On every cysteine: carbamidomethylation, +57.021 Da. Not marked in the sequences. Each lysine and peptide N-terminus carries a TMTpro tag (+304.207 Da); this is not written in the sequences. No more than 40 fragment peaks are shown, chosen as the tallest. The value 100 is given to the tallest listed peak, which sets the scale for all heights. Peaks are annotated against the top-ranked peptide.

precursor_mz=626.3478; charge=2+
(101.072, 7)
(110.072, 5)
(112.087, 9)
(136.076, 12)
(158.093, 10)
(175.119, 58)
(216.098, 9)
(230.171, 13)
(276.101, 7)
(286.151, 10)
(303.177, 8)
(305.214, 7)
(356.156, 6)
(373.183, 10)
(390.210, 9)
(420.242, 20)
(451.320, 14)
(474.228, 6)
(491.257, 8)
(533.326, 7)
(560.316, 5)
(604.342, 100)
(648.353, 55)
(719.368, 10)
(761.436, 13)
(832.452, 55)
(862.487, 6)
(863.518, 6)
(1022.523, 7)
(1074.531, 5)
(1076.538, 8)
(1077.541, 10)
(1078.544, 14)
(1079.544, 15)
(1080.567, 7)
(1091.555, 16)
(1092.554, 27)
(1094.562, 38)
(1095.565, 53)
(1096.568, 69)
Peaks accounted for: Q immonium 101.072, R-NH3 immonium 112.087, y1-NH3 158.093, y1 175.119, internal SQ 216.098, y2-NH3 286.151, y2 303.177, whole tag 305.214, y3-NH3 373.183, y3 390.210, b1 420.242, y4-NH3 474.228, y4 491.257, b2 533.326, y5 604.342, b3 648.353, y6 719.368, b4 761.436, y7 832.452, b5 862.487
Top candidate: DLDITSQR
Conf.: 99%
Other possibilities: none close
PTMs: only the fixed ones | Chemical formula: C46[13C]7H91N13[15N]2O19 | Calculated monoisotopic mass: 1250.6791 Da | Intensity explained: 55% | Precursor neutral mass: 1250.681 Da | Order taken from the database: none

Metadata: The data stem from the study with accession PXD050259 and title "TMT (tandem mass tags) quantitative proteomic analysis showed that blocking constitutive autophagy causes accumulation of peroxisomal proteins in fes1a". The sample comes from Arabidopsis thaliana. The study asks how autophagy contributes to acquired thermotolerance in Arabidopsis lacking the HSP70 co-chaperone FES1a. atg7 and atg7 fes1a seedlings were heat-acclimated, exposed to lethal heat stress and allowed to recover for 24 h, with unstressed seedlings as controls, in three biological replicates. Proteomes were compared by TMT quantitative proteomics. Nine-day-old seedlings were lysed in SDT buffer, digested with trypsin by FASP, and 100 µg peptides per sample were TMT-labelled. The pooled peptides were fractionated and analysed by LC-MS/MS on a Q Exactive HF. Cleavage enzyme: trypsin. Note that the data were acquired on Q Exactive HF with HCD fragmentation.